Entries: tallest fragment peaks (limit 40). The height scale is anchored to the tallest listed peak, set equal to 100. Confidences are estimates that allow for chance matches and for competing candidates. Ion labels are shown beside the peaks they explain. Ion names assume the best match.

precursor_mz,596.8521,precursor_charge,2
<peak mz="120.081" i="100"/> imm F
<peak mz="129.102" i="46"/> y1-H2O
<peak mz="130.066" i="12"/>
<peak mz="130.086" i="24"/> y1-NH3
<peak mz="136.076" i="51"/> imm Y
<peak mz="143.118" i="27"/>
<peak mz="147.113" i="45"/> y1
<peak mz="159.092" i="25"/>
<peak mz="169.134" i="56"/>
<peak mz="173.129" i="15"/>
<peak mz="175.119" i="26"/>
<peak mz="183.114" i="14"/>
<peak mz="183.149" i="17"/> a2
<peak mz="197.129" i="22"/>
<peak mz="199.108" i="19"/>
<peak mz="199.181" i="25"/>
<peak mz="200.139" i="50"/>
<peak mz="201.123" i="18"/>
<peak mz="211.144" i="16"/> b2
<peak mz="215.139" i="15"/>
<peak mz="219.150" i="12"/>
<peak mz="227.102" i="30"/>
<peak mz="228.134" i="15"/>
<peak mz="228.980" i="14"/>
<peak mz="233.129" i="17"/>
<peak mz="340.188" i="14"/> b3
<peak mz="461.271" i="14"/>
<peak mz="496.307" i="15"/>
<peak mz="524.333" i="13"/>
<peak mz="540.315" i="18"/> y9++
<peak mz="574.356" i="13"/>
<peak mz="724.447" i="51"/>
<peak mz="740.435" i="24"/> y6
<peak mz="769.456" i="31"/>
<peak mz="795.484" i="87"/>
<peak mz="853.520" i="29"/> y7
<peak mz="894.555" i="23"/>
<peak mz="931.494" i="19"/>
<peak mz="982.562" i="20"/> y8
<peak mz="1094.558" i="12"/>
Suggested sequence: LPEIGYLFLK
Assignment confidence: 0.99
Elemental formula: C60H93N11O14
Calculated mass: 1191.6903 Da
Intensity explained: 37%
Bond coverage: 5 of 9
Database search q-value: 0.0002
Residues whose order the peaks leave open: G5-L9

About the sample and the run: Sample details: organism: Metallosphaera javensis; material: whole cells; treatment: none (host monoculture). Digestion was done with trypsin. Acquisition details: instrument Orbitrap Exploris 480, fragmentation HCD.